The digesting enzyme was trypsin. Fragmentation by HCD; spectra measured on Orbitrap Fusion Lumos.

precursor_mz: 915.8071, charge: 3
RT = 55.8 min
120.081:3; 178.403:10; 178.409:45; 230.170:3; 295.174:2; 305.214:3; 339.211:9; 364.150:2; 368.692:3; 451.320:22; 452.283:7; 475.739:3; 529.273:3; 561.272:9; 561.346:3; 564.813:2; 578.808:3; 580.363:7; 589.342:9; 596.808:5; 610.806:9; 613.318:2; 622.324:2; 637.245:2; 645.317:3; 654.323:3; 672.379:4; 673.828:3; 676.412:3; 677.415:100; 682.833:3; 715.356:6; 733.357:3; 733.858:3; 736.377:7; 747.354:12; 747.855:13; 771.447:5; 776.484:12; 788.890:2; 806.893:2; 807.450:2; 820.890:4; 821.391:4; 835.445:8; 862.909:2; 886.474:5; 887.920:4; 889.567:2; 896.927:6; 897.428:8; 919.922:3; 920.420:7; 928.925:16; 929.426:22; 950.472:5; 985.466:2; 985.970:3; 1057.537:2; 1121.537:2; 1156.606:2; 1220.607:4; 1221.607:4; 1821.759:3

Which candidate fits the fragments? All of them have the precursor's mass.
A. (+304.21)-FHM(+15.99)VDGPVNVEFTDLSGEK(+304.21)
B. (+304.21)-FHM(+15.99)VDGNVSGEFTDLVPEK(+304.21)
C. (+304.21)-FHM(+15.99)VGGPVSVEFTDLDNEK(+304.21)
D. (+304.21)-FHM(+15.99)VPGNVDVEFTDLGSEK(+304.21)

(+304.21)-FHM(+15.99)VDGNVSGEFTDLVPEK(+304.21), option B. How many b and y ions match? 11 for A, 24 for B, 8 for C and 9 for D.

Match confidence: secure
Fragment matches: 120.081 [Imm-F]; 295.174 [b(2)^2]; 305.214 [cleaved tag]; 339.211 [y(3)^2]; 364.150 [int(FTD)]; 368.692 [b(3)^2]; 451.320 [y(1)]; 452.283 [b(1)]; 475.739 [b(5)^2]; 561.272 [b(7)^2]; 561.346 [a(2)]; 580.363 [y(2)]; 589.342 [b(2)]; 610.806 [b(8)^2]; 645.317 [b(9)-18^2]; 654.323 [b(9)^2]; 672.379 [b(3)-64]; 673.828 [b(10)-18^2]; 677.415 [y(3)]; 682.833 [b(10)^2]; 736.377 [b(3)]; 747.354 [b(11)^2]; 747.855 [b(11)^2+i]; 771.447 [b(4)-64]; 776.484 [y(4)]; 807.450 [a(4)]; 820.890 [b(12)^2]; 821.391 [b(12)^2+i]; 835.445 [b(4)]; 886.474 [b(5)-64]; 889.567 [y(5)]; 919.922 [b(14)-18^2]; 920.420 [b(14)-17^2]; 928.925 [b(14)^2]; 929.426 [b(14)^2+i]; 950.472 [b(5)]; 985.466 [b(15)^2]; 985.970 [b(15)^2+i]; 1057.537 [b(7)-64]; 1121.537 [b(7)]; 1156.606 [b(8)-64]; 1220.607 [b(8)]; 1221.607 [b(8)+i]